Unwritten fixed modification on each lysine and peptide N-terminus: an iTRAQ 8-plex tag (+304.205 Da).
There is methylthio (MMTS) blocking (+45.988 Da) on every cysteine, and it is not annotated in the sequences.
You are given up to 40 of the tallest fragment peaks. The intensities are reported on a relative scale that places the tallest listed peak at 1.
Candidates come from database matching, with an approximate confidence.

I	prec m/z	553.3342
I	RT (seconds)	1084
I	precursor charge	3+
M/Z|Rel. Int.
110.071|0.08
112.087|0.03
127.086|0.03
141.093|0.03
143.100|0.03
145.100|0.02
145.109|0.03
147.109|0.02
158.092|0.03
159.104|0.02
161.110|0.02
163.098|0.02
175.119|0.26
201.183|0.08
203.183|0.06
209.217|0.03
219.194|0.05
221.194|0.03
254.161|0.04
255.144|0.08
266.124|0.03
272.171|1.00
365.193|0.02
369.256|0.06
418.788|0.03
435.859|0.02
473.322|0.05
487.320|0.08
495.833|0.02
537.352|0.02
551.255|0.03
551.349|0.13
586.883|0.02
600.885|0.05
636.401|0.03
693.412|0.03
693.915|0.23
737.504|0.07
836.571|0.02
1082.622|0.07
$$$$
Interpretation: KVHQVADPR
Chance of being right: 99%
Mods: only the fixed ones
Monoisotopic mass: 1656.9885 Da
Error: -4.7 ppm
Measured neutral mass: 1656.981 Da
Residues the ladder does not order: none
Peak labels: 110.071 imm(H), 112.087 imm(R-NH3), 158.092 y1-NH3, 175.119 y1, 254.161 y2-H2O, 255.144 y2-NH3, 266.124 int. HQ, 272.171 y2, 365.193 int. VHQ, 369.256 b1++, 418.788 b2++, 487.320 b3++, 551.349 b4++, 600.885 b5++, 636.401 b6++, 693.915 b7++, 737.504 b1, 836.571 b2

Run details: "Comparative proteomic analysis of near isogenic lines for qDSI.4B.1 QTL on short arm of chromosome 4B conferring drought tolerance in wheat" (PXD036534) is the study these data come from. Species of origin: Triticum aestivum. Flag leaf protein extracted in SDS buffer, chloroform/methanol precipitated, trypsin digested, reduced/alkylated (TCEP/MMTS), iTRAQ 8-plex labelled and pooled; high-pH C18 fractionation into 12 fractions; nanoLC C18 on Q Exactive HF, data-dependent MS/MS. Conditions of this sample: strain: near-isogenic line pair qDSI.4B.1-8; material: flag leaf; time: 7 days after anthesis; fraction: 8. The digesting enzyme was trypsin. The instrument in this experiment was Q Exactive HF.